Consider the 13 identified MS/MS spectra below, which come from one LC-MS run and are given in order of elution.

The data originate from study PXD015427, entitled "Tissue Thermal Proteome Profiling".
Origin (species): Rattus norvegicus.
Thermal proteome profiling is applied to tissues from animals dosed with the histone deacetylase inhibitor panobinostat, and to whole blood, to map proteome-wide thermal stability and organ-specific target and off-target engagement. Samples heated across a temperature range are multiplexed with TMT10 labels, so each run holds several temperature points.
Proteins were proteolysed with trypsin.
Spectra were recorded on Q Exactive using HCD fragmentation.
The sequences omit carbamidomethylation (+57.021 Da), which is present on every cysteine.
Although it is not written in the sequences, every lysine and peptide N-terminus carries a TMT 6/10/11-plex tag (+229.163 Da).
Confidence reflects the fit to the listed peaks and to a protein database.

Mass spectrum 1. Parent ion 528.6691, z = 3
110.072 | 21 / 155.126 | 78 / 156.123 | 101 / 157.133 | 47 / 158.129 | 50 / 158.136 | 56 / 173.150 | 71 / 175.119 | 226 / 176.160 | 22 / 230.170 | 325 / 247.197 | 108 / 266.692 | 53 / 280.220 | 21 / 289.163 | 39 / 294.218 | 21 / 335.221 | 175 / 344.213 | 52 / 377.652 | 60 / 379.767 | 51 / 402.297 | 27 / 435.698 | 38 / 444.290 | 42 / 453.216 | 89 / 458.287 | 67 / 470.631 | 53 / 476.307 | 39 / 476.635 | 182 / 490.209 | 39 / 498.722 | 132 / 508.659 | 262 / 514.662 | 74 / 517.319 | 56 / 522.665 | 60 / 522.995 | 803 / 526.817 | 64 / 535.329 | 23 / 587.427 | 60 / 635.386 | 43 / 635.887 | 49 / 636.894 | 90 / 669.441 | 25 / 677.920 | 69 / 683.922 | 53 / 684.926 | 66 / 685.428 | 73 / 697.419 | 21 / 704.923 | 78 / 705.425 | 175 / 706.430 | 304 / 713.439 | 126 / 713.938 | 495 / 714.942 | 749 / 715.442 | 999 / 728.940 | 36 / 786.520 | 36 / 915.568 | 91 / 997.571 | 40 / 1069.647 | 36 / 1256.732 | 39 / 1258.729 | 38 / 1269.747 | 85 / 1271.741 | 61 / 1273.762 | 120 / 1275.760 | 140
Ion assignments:
175.119	y(1)+ +R
266.692	y(2)++ +K
669.441	y(3)+ +H
335.221	y(3)++
997.571	y(6)+ +AQE
587.427	b(1)+ +K
294.218	b(1)++
786.520	b(3)+ +AQ
915.568	b(4)+ +E
458.287	b(4)++
526.817	b(5)++ +H
522.665	parent-H2O+++
522.995	parent-NH3+++
110.072	immonium H
230.170	tag ion
Plausible peptides:
  KAQEHKR (very strong, 98%)
Mods: only the fixed ones | Calculated mass: 1582.9876 Da | Precursor error: -1.3 ppm | Matched intensity: 26% | Order not fixed by the main ion series: A2-Q3

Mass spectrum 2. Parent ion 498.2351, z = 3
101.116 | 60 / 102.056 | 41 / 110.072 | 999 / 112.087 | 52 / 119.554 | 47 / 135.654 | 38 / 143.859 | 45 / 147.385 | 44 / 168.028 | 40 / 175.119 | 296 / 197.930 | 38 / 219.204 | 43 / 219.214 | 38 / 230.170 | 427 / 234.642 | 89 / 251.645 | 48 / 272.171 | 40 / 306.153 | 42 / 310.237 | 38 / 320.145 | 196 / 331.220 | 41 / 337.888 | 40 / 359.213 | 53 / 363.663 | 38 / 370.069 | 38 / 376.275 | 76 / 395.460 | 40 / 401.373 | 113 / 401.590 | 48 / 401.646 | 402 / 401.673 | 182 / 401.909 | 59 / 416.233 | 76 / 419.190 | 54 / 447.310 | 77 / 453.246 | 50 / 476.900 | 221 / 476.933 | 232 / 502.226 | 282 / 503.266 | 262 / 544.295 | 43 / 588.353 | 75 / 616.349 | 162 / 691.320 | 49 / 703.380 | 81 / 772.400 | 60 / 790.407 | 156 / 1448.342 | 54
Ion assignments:
175.119	y(1)+ +R
419.190	y(3)+ +ED
359.213	b(1)+ +E
416.233	b(2)+ +G
503.266	b(3)+ +S
616.349	b(4)+ +I
703.380	b(5)+ +S
790.407	b(6)+ +S
502.226	y(4)-CH4SO+
772.400	b(6)-H2O+
331.220	a(1)+
588.353	a(4)+
476.900	parent-CH4SO+++
102.056	immonium E
110.072	immonium H
112.087	immonium R-NH3
230.170	tag ion
Plausible peptides:
  EGSISSHM[+15.9949]EDR (very strong, 99%)
Mods: oxidation on M8 | Calculated mass: 1491.6827 Da | Precursor error: +0.5 ppm | Matched intensity: 58% | Order not fixed by the main ion series: H7-M8, E9-D10

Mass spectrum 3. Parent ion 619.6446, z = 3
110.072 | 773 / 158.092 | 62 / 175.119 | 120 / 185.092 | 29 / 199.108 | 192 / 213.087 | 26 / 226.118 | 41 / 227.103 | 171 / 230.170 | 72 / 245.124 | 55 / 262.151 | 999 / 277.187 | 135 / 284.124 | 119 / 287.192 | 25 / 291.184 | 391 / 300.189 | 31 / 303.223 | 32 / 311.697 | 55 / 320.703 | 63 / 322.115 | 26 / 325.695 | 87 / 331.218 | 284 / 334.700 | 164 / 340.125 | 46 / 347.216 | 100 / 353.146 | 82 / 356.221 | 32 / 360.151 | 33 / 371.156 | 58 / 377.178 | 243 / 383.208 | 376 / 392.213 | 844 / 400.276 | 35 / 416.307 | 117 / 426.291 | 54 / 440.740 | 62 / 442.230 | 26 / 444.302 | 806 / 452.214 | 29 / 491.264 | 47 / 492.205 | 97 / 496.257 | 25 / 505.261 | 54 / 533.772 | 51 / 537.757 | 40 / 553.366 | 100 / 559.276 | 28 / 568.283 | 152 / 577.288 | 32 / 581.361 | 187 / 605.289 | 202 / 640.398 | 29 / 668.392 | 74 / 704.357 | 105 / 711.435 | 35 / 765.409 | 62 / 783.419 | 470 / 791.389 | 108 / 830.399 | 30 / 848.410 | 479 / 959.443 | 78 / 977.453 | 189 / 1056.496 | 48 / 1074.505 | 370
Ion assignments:
175.119	y(1)+ +R
262.151	y(2)+ +S
377.178	y(3)+ +D
492.205	y(4)+ +D
605.289	y(5)+ +I
704.357	y(6)+ +V
791.389	y(7)+ +S
848.410	y(8)+ +G
977.453	y(9)+ +E
1074.505	y(10)+ +P
537.757	y(10)++
331.218	b(1)+ +T
444.302	b(2)+ +L
581.361	b(3)+ +H
291.184	b(3)++
668.392	b(4)+ +S
334.700	b(4)++
783.419	b(5)+ +D
392.213	b(5)++
440.740	b(6)++ +P
505.261	b(7)++ +E
533.772	b(8)++ +G
577.288	b(9)++ +S
158.092	y(1)-NH3+
245.124	y(2)-NH3+
360.151	y(3)-NH3+
830.399	y(8)-H2O+
959.443	y(9)-H2O+
1056.496	y(10)-H2O+
426.291	b(2)-H2O+
325.695	b(4)-H2O++
765.409	b(5)-H2O+
383.208	b(5)-H2O++
496.257	b(7)-H2O++
568.283	b(9)-H2O++
303.223	a(1)+
416.307	a(2)+
553.366	a(3)+
640.398	a(4)+
185.092	internal-DP-CO
199.108	internal-PE-CO
213.087	internal-DP
227.103	internal-PE
284.124	internal-PEG
300.189	internal-SVI
322.115	internal-HSD-H2O
340.125	internal-HSD
371.156	internal-PEGS
110.072	immonium H
230.170	tag ion
Plausible peptides:
  TLHSDPEGSVIDDSR (very strong, 99%)
Mods: only the fixed ones | Calculated mass: 1855.9115 Da | Precursor error: +0.3 ppm | Matched intensity: 93% | Order not fixed by the main ion series: none

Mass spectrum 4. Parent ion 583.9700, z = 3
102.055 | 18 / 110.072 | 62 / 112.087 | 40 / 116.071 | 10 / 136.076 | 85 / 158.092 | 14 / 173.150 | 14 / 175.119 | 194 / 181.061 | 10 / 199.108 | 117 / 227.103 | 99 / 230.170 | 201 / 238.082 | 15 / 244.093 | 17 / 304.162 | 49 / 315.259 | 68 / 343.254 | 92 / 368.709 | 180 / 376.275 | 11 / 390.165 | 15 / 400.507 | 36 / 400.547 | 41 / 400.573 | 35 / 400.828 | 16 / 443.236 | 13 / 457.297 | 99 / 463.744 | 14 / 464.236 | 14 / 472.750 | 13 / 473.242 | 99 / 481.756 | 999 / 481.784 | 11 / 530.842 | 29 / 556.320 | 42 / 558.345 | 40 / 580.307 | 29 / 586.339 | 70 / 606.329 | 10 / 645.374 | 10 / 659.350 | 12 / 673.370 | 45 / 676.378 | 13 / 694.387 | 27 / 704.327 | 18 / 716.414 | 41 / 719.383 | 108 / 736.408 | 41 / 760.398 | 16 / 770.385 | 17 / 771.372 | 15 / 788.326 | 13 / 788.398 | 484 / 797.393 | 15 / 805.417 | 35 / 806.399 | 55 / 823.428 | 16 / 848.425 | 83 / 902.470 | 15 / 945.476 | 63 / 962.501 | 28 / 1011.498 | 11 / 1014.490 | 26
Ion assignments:
175.119	y(1)+ +R
304.162	y(2)+ +E
736.408	y(5)+ +YLR
368.709	y(5)++
962.501	y(7)+ +PE
481.756	y(7)++
704.327	y(11)++
343.254	b(1)+ +I
457.297	b(2)+ +N
586.339	b(3)+ +E
673.370	b(4)+ +S
788.398	b(5)+ +D
1014.490	b(7)+ +PE
158.092	y(1)-NH3+
443.236	y(3)-NH3+
556.320	y(4)-NH3+
719.383	y(5)-NH3+
848.425	y(6)-NH3+
945.476	y(7)-NH3+
472.750	y(7)-H2O++
473.242	y(7)-NH3++
770.385	b(5)-H2O+
771.372	b(5)-NH3+
315.259	a(1)+
558.345	a(3)+
645.374	a(4)+
760.398	a(5)+
199.108	internal-PE-CO
227.103	internal-PE
244.093	internal-NE
390.165	internal-PEY
659.350	internal-PEYLR
102.055	immonium E
112.087	immonium R-NH3
136.076	immonium Y
230.170	tag ion
Plausible peptides:
  INESDPEYLRER (very strong, 99%)
Mods: only the fixed ones | Calculated mass: 1748.8896 Da | Precursor error: -0.8 ppm | Matched intensity: 85% | Order not fixed by the main ion series: P6-E7, Y8-R10

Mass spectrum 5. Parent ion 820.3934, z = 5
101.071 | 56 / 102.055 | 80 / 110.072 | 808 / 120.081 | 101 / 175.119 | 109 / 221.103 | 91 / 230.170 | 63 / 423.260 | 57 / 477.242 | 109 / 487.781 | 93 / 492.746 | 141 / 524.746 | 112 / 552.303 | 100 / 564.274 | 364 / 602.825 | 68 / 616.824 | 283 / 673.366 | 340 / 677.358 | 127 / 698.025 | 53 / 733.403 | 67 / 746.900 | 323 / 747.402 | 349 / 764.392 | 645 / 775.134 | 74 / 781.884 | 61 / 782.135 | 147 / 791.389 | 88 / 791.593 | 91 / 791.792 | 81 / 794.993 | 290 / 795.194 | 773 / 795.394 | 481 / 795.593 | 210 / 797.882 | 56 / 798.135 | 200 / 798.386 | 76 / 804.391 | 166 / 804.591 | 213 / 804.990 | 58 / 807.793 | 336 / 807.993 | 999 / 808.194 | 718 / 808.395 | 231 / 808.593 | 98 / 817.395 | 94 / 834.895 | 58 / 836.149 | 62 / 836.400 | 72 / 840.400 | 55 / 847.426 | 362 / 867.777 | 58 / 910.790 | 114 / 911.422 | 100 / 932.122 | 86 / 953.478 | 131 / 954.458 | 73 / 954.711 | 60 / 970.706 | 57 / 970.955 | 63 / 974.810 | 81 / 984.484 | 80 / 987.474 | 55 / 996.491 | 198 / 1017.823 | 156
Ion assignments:
175.119	y(1)+ +R
477.242	y(5)+
564.274	y(6)+ +S
677.358	y(7)+ +I
764.392	y(8)+ +S
911.422	y(9)+ +M[+15.9949]
524.746	y(10)++ +H
423.260	b(3)++ +EKE
487.781	b(4)++ +E
552.303	b(5)++ +E
616.824	b(6)++ +E
673.366	b(7)++ +L
746.900	b(8)++ +F
847.426	y(9)-CH4SO+
984.484	y(10)-CH4SO+
492.746	y(10)-CH4SO++
101.071	immonium Q
102.055	immonium E
110.072	immonium H
120.081	immonium F
230.170	tag ion
747.402	b(8)++ isotope
Plausible peptides:
  EKEEEELFPESERPEM[+15.9949]LSEQEHM[+15.9949]SISGSSAR (strong, 90%)
Mods: oxidation on M16 and oxidation on M23 | Calculated mass: 4096.9247 Da | Precursor error: +1.4 ppm | Matched intensity: 40% | Order not fixed by the main ion series: E1-E3, P9-E21, G27-A30

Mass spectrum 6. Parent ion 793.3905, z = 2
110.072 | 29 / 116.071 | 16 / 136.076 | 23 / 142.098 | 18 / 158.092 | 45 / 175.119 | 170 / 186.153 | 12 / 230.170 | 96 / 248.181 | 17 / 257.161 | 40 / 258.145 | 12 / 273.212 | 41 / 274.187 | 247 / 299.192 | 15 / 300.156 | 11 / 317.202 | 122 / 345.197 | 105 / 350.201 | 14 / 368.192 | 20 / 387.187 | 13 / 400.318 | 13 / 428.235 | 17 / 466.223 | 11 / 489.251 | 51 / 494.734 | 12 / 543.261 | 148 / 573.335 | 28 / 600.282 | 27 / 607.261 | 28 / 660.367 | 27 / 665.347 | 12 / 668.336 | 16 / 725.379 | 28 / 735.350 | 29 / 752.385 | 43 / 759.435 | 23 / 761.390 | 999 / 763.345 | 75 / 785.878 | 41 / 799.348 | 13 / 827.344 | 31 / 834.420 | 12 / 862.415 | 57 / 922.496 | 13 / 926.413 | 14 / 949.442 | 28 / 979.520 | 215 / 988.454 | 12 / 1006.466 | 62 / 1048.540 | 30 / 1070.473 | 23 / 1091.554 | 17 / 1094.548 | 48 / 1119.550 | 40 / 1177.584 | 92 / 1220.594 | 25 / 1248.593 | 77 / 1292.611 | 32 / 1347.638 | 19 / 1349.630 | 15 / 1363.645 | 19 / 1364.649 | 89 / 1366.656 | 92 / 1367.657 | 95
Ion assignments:
175.119	y(1)+ +R
274.187	y(2)+ +V
573.335	y(5)+ +GLE
660.367	y(6)+ +S
759.435	y(7)+ +V
922.496	y(8)+ +Y
979.520	y(9)+ +G
1094.548	y(10)+ +D
345.197	b(1)+ +D
607.261	b(3)+ +M[+15.9949]D
827.344	b(5)+ +GY
926.413	b(6)+ +V
1070.473	b(8)+ +SG
158.092	y(1)-NH3+
257.161	y(2)-NH3+
1177.584	y(11)-CH4SO+
428.235	b(2)-CH4SO+
543.261	b(3)-CH4SO+
600.282	b(4)-CH4SO+
763.345	b(5)-CH4SO+
862.415	b(6)-CH4SO+
949.442	b(7)-CH4SO+
1006.466	b(8)-CH4SO+
1119.550	b(9)-CH4SO+
1248.593	b(10)-CH4SO+
317.202	a(1)+
799.348	a(5)+
761.390	parent-CH4SO++
258.145	internal-SGL
300.156	internal-GLE
387.187	internal-SGLE
136.076	immonium Y
230.170	tag ion
Plausible peptides:
  DM[+15.9949]DGYVSGLEVR (very strong, 99%)
Mods: oxidation on M2 | Calculated mass: 1584.7657 Da | Precursor error: +0.5 ppm | Matched intensity: 77% | Order not fixed by the main ion series: L9-E10

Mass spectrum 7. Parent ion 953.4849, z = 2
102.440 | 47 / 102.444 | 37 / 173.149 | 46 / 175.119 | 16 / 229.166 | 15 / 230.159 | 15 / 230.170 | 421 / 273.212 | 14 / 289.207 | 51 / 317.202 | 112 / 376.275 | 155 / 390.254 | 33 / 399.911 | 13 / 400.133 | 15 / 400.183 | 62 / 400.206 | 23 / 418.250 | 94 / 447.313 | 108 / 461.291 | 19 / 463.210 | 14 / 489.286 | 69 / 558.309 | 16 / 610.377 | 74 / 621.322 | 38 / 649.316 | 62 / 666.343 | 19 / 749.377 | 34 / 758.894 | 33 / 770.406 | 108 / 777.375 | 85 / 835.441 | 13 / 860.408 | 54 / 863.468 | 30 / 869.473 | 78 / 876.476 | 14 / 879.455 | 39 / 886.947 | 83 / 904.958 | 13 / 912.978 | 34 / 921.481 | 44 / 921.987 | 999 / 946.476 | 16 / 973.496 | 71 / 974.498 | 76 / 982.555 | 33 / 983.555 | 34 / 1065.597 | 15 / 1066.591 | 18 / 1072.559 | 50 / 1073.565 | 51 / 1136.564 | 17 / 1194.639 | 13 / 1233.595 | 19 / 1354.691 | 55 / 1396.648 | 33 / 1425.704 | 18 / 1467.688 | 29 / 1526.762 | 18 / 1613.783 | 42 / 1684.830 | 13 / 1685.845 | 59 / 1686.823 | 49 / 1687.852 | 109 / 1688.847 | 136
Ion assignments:
376.275	y(1)+ +K
447.313	y(2)+ +A
610.377	y(3)+ +Y
770.406	y(4)+ +C
869.473	y(5)+ +V
982.555	y(6)+ +L
317.202	b(1)+ +S
418.250	b(2)+ +T
489.286	b(3)+ +A
649.316	b(4)+ +C
777.375	b(5)+ +Q
1136.564	b(8)+ +M[+15.9949]LV
1065.597	y(7)-CH4SO+
860.408	b(6)-CH4SO+
973.496	b(7)-CH4SO+
1072.559	b(8)-CH4SO+
289.207	a(1)+
390.254	a(2)+
461.291	a(3)+
621.322	a(4)+
749.377	a(5)+
921.481	parent-CH4SO++
230.170	tag ion
974.498	b(7)-CH4SO+ isotope
983.555	y(6)+ isotope
1073.565	b(8)-CH4SO+ isotope
Plausible peptides:
  STACQM[+15.9949]LVCYAK (very strong, 99%)
Mods: oxidation on M6 | Calculated mass: 1904.9564 Da | Precursor error: -0.6 ppm | Matched intensity: 47% | Order not fixed by the main ion series: none

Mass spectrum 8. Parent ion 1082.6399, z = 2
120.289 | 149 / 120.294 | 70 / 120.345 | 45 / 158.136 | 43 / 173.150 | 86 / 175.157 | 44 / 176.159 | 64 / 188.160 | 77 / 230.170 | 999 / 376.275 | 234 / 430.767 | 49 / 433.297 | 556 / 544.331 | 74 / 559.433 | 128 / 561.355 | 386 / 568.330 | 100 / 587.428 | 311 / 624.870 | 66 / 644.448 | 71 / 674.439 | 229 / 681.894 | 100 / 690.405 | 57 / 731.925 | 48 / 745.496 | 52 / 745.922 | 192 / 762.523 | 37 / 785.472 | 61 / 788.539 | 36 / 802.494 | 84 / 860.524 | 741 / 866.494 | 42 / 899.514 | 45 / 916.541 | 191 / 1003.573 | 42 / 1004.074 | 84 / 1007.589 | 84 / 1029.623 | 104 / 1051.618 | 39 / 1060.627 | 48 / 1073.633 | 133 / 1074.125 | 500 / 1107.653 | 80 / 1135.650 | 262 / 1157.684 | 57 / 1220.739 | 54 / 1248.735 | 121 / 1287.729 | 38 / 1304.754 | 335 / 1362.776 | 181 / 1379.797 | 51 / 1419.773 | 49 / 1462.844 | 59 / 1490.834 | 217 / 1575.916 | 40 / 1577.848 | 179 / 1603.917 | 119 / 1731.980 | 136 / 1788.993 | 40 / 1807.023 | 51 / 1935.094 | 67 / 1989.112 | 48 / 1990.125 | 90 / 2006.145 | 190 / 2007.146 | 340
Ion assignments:
376.275	y(1)+ +K
433.297	y(2)+ +G
561.355	y(3)+ +Q
674.439	y(4)+ +L
802.494	y(5)+ +Q
916.541	y(6)+ +N
1029.623	y(7)+ +L
1157.684	y(8)+ +Q
1304.754	y(9)+ +F
1419.773	y(10)+ +D
1577.848	y(12)+ +GT
587.428	b(1)+ +K
644.448	b(2)+ +G
745.496	b(3)+ +T
860.524	b(4)+ +D
1007.589	b(5)+ +F
1135.650	b(6)+ +Q
568.330	b(6)++
1248.735	b(7)+ +L
624.870	b(7)++
1362.776	b(8)+ +N
681.894	b(8)++
1490.834	b(9)+ +Q
745.922	b(9)++
1603.917	b(10)+ +L
1731.980	b(11)+ +Q
866.494	b(11)++
1788.993	b(12)+ +G
544.331	y(3)-NH3+
785.472	y(5)-NH3+
899.514	y(6)-NH3+
1287.729	y(9)-NH3+
559.433	a(1)+
1107.653	a(6)+
1220.739	a(7)+
1462.844	a(9)+
1575.916	a(10)+
1073.633	parent-H2O++
1074.125	parent-NH3++
230.170	tag ion
Plausible peptides:
  KGTDFQLNQLQGK (very strong, 99%)
Mods: only the fixed ones | Calculated mass: 2163.2620 Da | Precursor error: +1.5 ppm | Matched intensity: 80% | Order not fixed by the main ion series: none

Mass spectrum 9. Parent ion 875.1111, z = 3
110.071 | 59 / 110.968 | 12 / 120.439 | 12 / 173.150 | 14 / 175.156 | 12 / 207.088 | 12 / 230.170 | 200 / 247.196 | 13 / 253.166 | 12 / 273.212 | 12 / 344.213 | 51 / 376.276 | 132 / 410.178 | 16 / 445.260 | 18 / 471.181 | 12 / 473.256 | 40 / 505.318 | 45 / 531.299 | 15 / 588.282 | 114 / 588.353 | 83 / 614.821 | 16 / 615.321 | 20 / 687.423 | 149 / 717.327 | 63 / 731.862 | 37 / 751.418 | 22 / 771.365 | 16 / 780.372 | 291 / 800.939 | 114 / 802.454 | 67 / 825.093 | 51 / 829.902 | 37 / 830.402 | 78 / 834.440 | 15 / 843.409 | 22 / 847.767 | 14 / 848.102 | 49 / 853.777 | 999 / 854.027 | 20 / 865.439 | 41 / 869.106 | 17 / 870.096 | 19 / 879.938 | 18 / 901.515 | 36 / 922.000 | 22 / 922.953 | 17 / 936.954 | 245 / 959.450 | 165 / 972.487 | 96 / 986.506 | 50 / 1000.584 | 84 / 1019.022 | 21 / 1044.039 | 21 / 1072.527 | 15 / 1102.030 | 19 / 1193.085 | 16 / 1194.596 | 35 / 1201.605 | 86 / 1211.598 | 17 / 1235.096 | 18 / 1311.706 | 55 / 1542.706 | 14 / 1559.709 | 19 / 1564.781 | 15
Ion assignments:
376.276	y(1)+ +K
505.318	y(2)+ +E
253.166	y(2)++
751.418	y(4)+ +VM[+15.9949]
344.213	b(1)+ +N
473.256	b(2)+ +E
588.282	b(3)+ +D
717.327	b(4)+ +E
830.402	b(5)+ +L
959.450	b(6)+ +E
1072.527	b(7)+ +L
614.821	b(8)++ +R
780.372	b(11)++ +ESD
829.902	b(12)++ +V
936.954	b(14)++ +VD
588.353	y(3)-CH4SO+
687.423	y(4)-CH4SO+
802.454	y(5)-CH4SO+
901.515	y(6)-CH4SO+
1000.584	y(7)-CH4SO+
1211.598	b(8)-NH3+
1542.706	b(11)-NH3+
771.365	b(11)-H2O++
445.260	a(2)+
853.777	parent-CH4SO+++
869.106	parent-H2O+++
230.170	tag ion
615.321	b(8)++ isotope
Plausible peptides:
  NEDELELRESDVVDVM[+15.9949]EK (very strong, 99%)
Mods: oxidation on M16 | Calculated mass: 2622.3100 Da | Precursor error: +0.6 ppm | Matched intensity: 74% | Order not fixed by the main ion series: E9-D11, V13-D14, V15-M16

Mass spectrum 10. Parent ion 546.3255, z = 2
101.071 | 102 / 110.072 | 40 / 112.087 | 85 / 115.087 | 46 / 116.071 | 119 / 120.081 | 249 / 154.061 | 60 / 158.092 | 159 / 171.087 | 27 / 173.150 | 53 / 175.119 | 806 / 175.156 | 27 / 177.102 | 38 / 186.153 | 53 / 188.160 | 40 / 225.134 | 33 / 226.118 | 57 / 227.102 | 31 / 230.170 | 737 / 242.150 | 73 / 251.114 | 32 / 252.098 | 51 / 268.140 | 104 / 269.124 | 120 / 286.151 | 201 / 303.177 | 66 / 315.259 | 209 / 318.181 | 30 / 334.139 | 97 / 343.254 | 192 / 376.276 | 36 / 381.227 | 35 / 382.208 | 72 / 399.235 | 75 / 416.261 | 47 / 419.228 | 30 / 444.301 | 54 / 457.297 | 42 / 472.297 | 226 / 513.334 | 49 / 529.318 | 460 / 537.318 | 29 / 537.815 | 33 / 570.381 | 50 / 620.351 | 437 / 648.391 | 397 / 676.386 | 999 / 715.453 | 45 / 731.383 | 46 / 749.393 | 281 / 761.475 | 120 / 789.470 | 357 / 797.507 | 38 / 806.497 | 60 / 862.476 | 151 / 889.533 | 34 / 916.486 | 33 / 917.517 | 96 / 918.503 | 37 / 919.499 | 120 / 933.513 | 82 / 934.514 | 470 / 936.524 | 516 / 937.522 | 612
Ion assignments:
175.119	y(1)+ +R
303.177	y(2)+ +Q
416.261	y(3)+ +L
620.351	y(5)+ +GF
749.393	y(6)+ +E
343.254	b(1)+ +I
472.297	b(2)+ +E
529.318	b(3)+ +G
676.386	b(4)+ +F
789.470	b(5)+ +L
158.092	y(1)-NH3+
286.151	y(2)-NH3+
399.235	y(3)-NH3+
731.383	y(6)-H2O+
315.259	a(1)+
444.301	a(2)+
648.391	a(4)+
761.475	a(5)+
537.318	parent-H2O++
537.815	parent-NH3++
242.150	internal-LQ
318.181	internal-GFL
334.139	internal-EGF
101.071	immonium Q
112.087	immonium R-NH3
120.081	immonium F
230.170	tag ion
Plausible peptides:
  IEGFLQR (very strong, 99%)
Mods: only the fixed ones | Calculated mass: 1090.6338 Da | Precursor error: +2.4 ppm | Matched intensity: 65% | Order not fixed by the main ion series: none

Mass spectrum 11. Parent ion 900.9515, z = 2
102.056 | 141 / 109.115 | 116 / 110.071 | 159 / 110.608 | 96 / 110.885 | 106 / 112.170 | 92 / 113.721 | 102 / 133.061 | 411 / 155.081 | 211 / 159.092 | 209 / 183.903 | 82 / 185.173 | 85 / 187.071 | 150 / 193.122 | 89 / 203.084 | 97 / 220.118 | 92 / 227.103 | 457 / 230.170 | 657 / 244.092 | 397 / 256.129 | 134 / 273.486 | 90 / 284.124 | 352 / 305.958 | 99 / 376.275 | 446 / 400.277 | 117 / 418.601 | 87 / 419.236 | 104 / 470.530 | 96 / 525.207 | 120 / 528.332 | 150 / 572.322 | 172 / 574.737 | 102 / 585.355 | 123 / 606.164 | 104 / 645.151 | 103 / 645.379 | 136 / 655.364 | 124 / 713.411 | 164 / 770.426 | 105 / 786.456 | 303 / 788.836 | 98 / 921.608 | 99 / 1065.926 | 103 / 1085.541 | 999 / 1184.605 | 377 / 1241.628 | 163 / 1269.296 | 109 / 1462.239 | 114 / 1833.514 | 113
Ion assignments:
400.277	b(2)+ +VA
528.332	b(3)+ +Q
585.355	b(4)+ +G
713.411	b(5)+ +Q
770.426	b(6)+ +G
1085.541	b(9)+ +EGE
1184.605	b(10)+ +V
1241.628	b(11)+ +G
244.092	internal-GEG
284.124	internal-GPE
102.056	immonium E
230.170	tag ion
Plausible peptides:
  VAQGQGEGEVGPEMAL (very strong, 99%)
Mods: only the fixed ones | Calculated mass: 1799.8927 Da | Precursor error: -2.3 ppm | Matched intensity: 41% | Order not fixed by the main ion series: V1-A2, E7-E9, P12-L16

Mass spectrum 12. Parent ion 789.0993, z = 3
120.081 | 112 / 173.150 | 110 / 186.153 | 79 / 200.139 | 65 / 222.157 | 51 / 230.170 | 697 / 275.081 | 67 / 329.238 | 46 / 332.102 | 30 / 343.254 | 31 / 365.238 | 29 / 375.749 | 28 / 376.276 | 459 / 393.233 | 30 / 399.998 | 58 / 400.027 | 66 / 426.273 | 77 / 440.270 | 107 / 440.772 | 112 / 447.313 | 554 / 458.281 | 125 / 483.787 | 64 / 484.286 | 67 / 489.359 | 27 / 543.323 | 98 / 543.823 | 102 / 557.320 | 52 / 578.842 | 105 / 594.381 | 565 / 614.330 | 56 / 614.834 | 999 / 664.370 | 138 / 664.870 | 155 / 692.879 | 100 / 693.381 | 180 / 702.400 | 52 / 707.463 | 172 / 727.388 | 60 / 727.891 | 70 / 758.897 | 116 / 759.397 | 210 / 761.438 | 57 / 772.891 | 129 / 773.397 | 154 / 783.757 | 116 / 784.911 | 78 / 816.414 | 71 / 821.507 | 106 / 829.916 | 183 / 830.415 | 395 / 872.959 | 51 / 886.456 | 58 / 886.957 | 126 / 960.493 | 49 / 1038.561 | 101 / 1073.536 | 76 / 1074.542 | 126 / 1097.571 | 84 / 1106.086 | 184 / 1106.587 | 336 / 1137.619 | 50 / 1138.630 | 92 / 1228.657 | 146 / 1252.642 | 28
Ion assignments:
376.276	y(1)+ +K
447.313	y(2)+ +A
594.381	y(3)+ +F
707.463	y(4)+ +L
821.507	y(5)+ +N
1038.561	y(7)+ +GC
1137.619	y(8)+ +V
393.233	b(1)+ +Y
375.749	b(2)++ +K
440.270	b(3)++ +E
483.787	b(4)++ +S
557.320	b(5)++ +F
1228.657	b(6)+ +D
614.834	b(6)++
664.370	b(7)++ +V
692.879	b(8)++ +G
772.891	b(9)++ +C
829.916	b(10)++ +N
886.456	b(11)++ +L
365.238	a(1)+
275.081	internal-CN
332.102	internal-GCN
120.081	immonium F
230.170	tag ion
440.772	b(3)++ isotope
484.286	b(4)++ isotope
664.870	b(7)++ isotope
773.397	b(9)++ isotope
Plausible peptides:
  YKESFDVGCNLFAK (very strong, 99%)
Mods: only the fixed ones | Calculated mass: 2364.2756 Da | Precursor error: +0.2 ppm | Matched intensity: 60% | Order not fixed by the main ion series: none

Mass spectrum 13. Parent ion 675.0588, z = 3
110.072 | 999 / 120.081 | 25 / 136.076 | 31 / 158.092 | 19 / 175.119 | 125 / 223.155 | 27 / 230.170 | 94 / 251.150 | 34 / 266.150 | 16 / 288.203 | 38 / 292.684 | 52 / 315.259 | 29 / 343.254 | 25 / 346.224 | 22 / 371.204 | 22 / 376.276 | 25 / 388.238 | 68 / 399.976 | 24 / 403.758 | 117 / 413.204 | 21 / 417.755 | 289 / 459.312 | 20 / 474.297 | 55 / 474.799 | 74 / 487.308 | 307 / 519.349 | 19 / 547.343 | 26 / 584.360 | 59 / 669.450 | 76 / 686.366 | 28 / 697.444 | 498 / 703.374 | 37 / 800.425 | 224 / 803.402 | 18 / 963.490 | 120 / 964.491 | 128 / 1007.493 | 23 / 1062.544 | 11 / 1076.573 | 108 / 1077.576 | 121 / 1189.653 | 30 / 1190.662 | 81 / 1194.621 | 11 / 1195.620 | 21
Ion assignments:
175.119	y(1)+ +R
703.374	y(6)+
800.425	y(7)+ +P
963.490	y(8)+ +Y
1076.573	y(9)+ +I
1189.653	y(10)+ +L
388.238	b(2)+ +SA
487.308	b(3)+ +V
584.360	b(4)+ +P
697.444	b(5)+ +L
417.755	b(6)++ +H
474.297	b(7)++ +L
158.092	y(1)-NH3+
371.204	y(3)-NH3+
459.312	a(3)+
669.450	a(5)+
223.155	internal-LH-CO
251.150	internal-LH
413.204	internal-PSVE
110.072	immonium H
136.076	immonium Y
230.170	tag ion
964.491	y(8)+ isotope
1077.576	y(9)+ isotope
Plausible peptides:
  SAVPLHLIYPSVENVR (very strong, 99%)
Mods: only the fixed ones | Calculated mass: 2022.1465 Da | Precursor error: +4.0 ppm | Matched intensity: 84% | Order not fixed by the main ion series: S1-A2, S11-V15